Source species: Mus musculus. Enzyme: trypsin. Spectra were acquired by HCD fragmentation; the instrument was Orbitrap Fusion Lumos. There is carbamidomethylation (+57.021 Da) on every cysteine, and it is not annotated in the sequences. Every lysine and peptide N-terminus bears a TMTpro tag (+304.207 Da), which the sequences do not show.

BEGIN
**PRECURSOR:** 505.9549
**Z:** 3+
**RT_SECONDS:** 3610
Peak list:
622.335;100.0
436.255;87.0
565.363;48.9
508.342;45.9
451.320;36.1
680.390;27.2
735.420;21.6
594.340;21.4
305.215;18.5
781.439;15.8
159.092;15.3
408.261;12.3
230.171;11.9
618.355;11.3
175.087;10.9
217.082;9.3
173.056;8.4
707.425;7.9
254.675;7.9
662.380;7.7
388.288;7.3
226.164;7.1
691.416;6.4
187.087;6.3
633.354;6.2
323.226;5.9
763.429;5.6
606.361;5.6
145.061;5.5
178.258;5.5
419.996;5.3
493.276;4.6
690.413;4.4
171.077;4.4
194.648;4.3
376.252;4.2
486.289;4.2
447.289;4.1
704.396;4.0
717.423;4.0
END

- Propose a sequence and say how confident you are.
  {"MWITN[Deamidated]GGK": "high"}

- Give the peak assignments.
  622.335 b2 | 436.255 b1 | 565.363 y3 | 508.342 y2 | 451.320 y1 | 680.390 y4 | 735.420 b3 | 594.340 a2 | 305.215 cleaved tag | 781.439 y5 | 159.092 imm W | 408.261 a1 | 217.082 TN[Deamidated] internal | 173.056 N[Deamidated]G internal | 707.425 a3 | 254.675 y2²⁺ | 662.380 y4-H2O | 226.164 y1²⁺ | 763.429 y5-H2O | 145.061 N[Deamidated]G-CO internal